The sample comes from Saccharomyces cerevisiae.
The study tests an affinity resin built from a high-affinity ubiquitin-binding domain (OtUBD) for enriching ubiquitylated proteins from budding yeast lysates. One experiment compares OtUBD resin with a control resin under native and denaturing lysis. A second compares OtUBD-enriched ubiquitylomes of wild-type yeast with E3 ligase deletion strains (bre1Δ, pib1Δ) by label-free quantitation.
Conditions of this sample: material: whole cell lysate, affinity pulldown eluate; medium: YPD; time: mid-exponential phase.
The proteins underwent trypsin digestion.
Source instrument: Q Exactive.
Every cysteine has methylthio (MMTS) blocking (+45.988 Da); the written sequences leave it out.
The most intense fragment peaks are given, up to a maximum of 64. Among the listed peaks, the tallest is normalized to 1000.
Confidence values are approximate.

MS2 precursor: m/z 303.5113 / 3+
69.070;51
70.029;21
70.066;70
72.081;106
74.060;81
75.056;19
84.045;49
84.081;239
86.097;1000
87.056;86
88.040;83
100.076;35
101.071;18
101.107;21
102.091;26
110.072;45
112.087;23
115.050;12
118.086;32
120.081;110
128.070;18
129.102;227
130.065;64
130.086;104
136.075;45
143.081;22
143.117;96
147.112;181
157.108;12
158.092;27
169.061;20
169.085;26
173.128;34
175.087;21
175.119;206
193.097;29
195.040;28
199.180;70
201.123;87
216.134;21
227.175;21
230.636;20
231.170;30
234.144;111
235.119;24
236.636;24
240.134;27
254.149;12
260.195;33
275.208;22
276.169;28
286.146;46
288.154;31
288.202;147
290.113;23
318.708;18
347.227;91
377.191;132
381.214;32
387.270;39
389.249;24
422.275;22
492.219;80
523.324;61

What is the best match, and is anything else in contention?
{"NTGLTFKK": "99%"}

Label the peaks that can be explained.
y1++ = 74.060; immonium K-NH3 = 84.081; immonium L/I = 86.097; a1 = 87.056; immonium K = 101.107; immonium F = 120.081; y1-H2O = 129.102; y1-NH3 = 130.086; y1 = 147.112; y2 = 275.208; y5++ = 318.708; y3 = 422.275; y4 = 523.324

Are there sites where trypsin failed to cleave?
It contains 1, located after K7.

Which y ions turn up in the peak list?
y1, y2, y3, y4 and y5.